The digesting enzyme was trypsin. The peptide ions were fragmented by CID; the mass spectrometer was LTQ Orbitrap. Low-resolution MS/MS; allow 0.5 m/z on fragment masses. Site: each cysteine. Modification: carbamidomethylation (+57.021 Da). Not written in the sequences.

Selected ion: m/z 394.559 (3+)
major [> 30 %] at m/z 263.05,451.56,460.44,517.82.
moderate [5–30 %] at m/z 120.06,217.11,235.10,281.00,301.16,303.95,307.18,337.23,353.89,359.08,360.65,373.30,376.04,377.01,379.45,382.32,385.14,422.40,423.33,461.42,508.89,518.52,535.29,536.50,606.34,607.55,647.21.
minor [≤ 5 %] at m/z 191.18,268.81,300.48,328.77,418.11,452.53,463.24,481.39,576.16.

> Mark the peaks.
Imm-F: 120.06
a2: 235.10
b2: 263.05
y5^2+: 303.95
y3: 422.40
y8^2+: 460.44
b4: 463.24
y9-H2O^2+: 508.89
y9^2+: 517.82
b9^2+: 518.52
y4: 535.29
b5: 576.16
y5: 606.34
b6: 647.21

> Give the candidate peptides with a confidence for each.
  FDEAIALFKK | 0.99

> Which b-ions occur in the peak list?
b2, b4, b5, b6 and b9.

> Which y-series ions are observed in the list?
y3, y4, y5, y8 and y9.

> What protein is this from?
Stress-induced protein sti1, putative (Tb05.26K5.210, Q57ZX0), residues 318 to 327.